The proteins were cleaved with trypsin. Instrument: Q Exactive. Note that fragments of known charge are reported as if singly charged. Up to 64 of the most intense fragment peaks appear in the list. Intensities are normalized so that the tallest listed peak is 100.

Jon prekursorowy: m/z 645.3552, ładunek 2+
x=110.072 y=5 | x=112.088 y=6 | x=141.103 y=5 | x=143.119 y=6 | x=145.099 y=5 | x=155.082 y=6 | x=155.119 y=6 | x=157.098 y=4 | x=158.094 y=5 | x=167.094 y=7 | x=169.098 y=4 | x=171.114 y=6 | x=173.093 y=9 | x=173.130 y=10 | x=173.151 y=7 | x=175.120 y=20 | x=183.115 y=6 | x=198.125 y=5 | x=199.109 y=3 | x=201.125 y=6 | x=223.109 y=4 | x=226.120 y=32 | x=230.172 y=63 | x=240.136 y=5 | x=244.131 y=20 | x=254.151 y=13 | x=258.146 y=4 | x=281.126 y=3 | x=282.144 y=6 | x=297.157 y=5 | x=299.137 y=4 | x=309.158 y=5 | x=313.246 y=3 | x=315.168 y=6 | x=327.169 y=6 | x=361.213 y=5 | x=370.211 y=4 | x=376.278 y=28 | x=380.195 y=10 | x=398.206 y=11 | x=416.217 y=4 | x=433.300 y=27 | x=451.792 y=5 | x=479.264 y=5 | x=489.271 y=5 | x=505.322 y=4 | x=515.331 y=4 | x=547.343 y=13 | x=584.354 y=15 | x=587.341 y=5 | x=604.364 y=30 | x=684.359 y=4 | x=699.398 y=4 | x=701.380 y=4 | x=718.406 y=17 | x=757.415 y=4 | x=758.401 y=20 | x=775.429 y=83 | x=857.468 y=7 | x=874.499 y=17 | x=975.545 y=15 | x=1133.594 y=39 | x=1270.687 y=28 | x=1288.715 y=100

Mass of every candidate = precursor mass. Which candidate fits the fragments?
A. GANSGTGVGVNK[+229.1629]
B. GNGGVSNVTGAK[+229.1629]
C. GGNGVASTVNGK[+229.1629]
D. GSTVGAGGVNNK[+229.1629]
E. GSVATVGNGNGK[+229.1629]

Choose E, GSVATVGNGNGK[+229.1629]. Compare the matched b and y ions: 1 for A, 1 for B, 3 for C, 2 for D and 11 for E.

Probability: 99%
Marked peaks: 775.429 (y6), 230.172 (cleaved tag), 226.120 (b3-18), 604.364 (y4), 376.278 (y1), 433.300 (y2), 244.131 (b3), 758.401 (y6-17), 874.499 (y7), 718.406 (y5), 975.545 (y8), 547.343 (y3), 398.206 (b5-18), 173.130 (int TV-28), 173.093 (int AT), 857.468 (y7-17), 201.125 (int TV), 143.119 (int VA-28), 315.168 (b4), 183.115 (int TV-18), 155.082 (int AT-18), 171.114 (int VA), 297.157 (b4-18), 240.136 (int SVA-18), 145.099 (int AT-28), 587.341 (y4-17), 701.380 (y5-17), 416.217 (b5), 157.098 (int VG), 258.146 (int SVA)